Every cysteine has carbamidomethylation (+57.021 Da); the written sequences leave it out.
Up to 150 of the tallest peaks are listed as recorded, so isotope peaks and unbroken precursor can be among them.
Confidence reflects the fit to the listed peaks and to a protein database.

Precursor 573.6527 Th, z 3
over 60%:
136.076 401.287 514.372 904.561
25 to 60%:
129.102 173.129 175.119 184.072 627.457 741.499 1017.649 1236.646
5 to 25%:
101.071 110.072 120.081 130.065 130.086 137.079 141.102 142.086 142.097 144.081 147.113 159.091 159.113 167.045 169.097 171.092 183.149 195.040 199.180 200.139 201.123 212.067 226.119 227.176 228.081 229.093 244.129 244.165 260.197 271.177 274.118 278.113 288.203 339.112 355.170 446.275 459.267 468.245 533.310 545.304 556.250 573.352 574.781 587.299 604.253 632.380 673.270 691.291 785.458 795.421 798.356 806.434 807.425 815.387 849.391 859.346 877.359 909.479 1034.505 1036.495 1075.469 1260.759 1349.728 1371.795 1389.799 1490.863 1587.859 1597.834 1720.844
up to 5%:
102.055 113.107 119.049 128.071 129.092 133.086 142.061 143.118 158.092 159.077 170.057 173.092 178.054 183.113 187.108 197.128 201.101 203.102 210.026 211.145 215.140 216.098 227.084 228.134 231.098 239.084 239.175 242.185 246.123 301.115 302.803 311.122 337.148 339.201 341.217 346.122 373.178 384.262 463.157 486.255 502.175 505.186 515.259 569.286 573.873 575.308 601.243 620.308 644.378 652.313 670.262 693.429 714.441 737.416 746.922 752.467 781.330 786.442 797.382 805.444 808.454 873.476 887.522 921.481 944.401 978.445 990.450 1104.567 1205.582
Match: NNTEDKLYNLLLLR - confident, 99%
Modifications: none; Molecular formula: C76H127N21O24; Bond coverage: 11 of 13; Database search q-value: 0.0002; Organism: Mus musculus; Observed mass: 1717.936 Da; Order not shown by the fragments: D5-K6
Peak annotations:
  102.055 imm(E)
  136.076 imm(Y)
  137.079 imm(Y) isotope
  158.092 y1-NH3
  175.119 y1
  199.180 LL-CO internal
  200.139 NL-CO internal
  201.101 a2
  203.102 TE-CO internal
  212.067 b2-NH3
  216.098 NT internal
  227.176 LL internal
  228.134 NL internal
  229.093 b2
  231.098 TE internal
  242.185 KL internal
  244.129 DK internal
  271.177 y2-NH3
  278.113 YN internal
  288.203 y2
  341.217 NLL internal
  346.122 TED internal
  384.262 y3-NH3
  401.287 y3
  486.255 EDKL internal
  514.372 y4
  627.457 y5
  737.416 y12-NH3^2
  741.499 y6
  797.382 b7-H2O
  798.356 b7-NH3
  815.387 b7
  904.561 y7
  978.445 b8
  1017.649 y8
  1075.469 b9-NH3
  1205.582 b10
  1260.759 y10
  1371.795 y11-H2O
  1389.799 y11
  1490.863 y12
  1587.859 y13-NH3

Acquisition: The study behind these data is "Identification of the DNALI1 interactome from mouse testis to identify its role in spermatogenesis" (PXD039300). Source organism: Mus musculus. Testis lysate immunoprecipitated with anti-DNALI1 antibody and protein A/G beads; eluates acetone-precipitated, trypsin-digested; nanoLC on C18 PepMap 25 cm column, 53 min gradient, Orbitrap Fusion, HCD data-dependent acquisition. Recorded for this sample: material: testis; genotype: wild type; treatment: anti-DNALI1 immunoprecipitation; extract: anti-DNALI1 immunoprecipitate; method: Orbitrap Fusion HCD DDA. Proteins were digested with trypsin. Processing: isotope clusters collapsed and converted to charge 1; other peaks left as measured.